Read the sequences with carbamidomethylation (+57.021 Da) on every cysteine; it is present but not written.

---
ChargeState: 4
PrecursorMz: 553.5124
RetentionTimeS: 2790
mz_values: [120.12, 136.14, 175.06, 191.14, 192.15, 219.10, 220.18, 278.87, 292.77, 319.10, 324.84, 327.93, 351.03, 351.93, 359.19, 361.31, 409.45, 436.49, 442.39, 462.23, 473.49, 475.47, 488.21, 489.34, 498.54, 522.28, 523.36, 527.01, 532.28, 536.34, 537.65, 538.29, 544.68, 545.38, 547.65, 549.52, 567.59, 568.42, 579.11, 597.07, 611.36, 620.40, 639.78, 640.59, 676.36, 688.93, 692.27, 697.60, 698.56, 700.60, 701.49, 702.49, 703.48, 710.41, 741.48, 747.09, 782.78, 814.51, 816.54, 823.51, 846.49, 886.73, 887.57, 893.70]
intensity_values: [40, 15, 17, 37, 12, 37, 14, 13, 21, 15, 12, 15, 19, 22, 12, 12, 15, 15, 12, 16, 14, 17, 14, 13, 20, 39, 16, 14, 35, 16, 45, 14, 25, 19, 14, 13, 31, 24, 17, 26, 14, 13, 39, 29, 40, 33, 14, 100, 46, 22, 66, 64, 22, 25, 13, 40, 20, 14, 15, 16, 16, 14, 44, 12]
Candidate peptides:
#1 M(ox)YLSHAVDGSANAAEEAFRR [0.99]
Theoretical neutral mass: 2210.0175 Da; Cleavages seen: 8 of 19; Protein: TB2/DP1, HVA22 family protein (TGME49_211710, A0A125YSH5); Residues: 133-152; Species: Toxoplasma gondii; Precursor neutral mass: 2210.020 Da
Identified fragments: 120.12 -> F immonium, 136.14 -> Y immonium, 175.06 -> y1, 324.84 -> b5(2+), 475.47 -> y8(2+), 522.28 -> y15(3+), 532.28 -> y9(2+) or y4-NH3, 567.59 -> y10(2+) or y16(3+), 611.36 -> y11(2+), 639.78 -> y12(2+), 688.93 -> y19(3+), 697.60 -> y13(2+), 747.09 -> y14(2+)

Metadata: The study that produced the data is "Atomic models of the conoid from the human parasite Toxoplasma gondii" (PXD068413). Species of origin: Toxoplasma gondii. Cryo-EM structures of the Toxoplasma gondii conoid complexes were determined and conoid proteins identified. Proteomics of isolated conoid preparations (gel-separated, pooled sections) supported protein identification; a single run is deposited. Enzymatic digestion was performed using trypsin. Spectrometer: Orbitrap Eclipse. The fragment scans are low resolution (about ±0.5 m/z).